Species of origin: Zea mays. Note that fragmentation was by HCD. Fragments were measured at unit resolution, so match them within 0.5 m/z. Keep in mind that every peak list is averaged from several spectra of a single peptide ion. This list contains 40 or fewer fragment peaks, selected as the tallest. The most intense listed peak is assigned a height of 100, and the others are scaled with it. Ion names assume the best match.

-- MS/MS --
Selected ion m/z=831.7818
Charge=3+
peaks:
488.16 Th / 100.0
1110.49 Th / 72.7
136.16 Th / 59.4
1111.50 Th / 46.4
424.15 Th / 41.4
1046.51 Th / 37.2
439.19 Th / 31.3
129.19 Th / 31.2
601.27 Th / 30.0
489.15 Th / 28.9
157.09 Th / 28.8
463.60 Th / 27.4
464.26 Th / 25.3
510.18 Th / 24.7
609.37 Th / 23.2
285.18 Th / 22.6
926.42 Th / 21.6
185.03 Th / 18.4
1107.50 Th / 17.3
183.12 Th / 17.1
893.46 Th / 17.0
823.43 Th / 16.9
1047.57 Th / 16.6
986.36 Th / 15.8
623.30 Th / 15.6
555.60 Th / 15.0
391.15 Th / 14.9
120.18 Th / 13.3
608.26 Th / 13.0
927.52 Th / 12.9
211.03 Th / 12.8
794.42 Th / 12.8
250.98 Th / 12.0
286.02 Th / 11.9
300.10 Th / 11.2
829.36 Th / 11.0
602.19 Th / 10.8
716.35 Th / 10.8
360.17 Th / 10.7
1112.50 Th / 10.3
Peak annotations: 488.16: y4, 1110.49: y10, 136.16: immonium Y, 1111.50: y10 13C, 601.27: y5, 489.15: y4 13C, 157.09: b2, 463.60: y8²⁺, 285.18: b3, 926.42: y8, 1107.50: b11, 893.46: b9, 391.15: y3, 608.26: b6, 927.52: y8 13C, 794.42: b8, 829.36: y7, 602.19: y5 13C, 716.35: y6
First choice: GVQPLLDAVVDYLPSPLDLPPM(ox)K [99%]
Molecular formula: C115H185N25O34S; Theoretical neutral mass: 2492.3236 Da; Matched intensity: 58%